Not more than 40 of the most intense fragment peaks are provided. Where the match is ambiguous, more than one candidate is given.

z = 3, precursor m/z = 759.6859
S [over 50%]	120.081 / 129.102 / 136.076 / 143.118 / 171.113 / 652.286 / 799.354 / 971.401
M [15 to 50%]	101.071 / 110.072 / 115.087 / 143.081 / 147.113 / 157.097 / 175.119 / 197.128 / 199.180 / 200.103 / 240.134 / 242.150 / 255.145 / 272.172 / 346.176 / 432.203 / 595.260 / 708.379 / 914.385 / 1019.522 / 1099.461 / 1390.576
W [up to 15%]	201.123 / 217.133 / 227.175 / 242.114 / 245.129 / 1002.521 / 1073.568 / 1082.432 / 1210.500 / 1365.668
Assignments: 143.12 a2 | 136.08 imm. Y | 799.35 y6 | 120.08 imm. F | 652.29 y5 | 971.40 y8 | 171.11 b2 | 175.12 y1 | 200.10 int(AQ) | 1099.46 y9 | 432.20 y3 | 242.15 b3 | 272.17 y2 | 255.15 y2-NH3 | 101.07 imm. Q | 914.39 y7 | 595.26 y4 | 1390.58 y11 | 1082.43 y9-NH3 | 1210.50 y10-NH3
ID: GIAQM[+15.9949]LEKYQQGDFGYC[+57.0215]PR
Certainty: 99%
Chemical formula: C99H149N27O31S2 | Calculated monoisotopic mass: 2276.0354 Da | Mass error: +0.2 ppm | Protein match: Casein kinase II subunit beta (CSNK2B, P67870) | Location: 93-111 | Species: Homo sapiens | Observed mass: 2276.036 Da

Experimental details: Origin (species): Homo sapiens. Conditions of this sample: material: primary fibroblasts; treatment: untreated control; extract: cytoplasmic fraction; method: LC-MS/MS data-dependent, Q Exactive, label-free. Digestion: trypsin. Ions fragmented via HCD.